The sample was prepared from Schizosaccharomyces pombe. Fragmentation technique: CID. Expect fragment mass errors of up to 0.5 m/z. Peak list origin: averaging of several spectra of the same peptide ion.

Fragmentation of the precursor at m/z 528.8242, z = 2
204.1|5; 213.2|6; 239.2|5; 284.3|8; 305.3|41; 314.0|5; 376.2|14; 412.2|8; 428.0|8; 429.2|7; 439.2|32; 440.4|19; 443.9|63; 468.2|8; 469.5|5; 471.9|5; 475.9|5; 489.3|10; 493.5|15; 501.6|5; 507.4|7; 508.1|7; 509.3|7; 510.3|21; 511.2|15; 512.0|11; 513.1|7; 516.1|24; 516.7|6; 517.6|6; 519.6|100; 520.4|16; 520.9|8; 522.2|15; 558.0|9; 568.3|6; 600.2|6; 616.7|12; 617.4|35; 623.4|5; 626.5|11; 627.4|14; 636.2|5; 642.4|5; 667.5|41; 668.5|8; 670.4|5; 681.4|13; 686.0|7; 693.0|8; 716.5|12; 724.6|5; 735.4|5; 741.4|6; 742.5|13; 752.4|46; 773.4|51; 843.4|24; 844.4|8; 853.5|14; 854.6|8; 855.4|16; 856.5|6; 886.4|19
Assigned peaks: prec-H2O 2+ = 519.6; y9 2+ = 443.9; y8 = 773.4; b8 = 752.4; y3 = 305.3; y6 = 617.4; y9 = 886.4; y4 = 376.2; b9 = 853.5; b7 = 681.4; y7 = 716.5; y5 = 489.3; b9 isotope = 854.6; b3 = 284.3; b6 = 568.3; b8-NH3 = 735.4; y2 = 204.1
Top candidate: GILGVQLATGK [very high, 99%]
PTMs: none
Elemental formula: C47H85N13O14
Calculated mass: 1055.6339 Da
Explained intensity: 47%
Bond coverage: 8 of 10
Protein: tRNA-dihydrouridine(47) synthase [NAD(P)(+)] (dus3, Q9UTH9)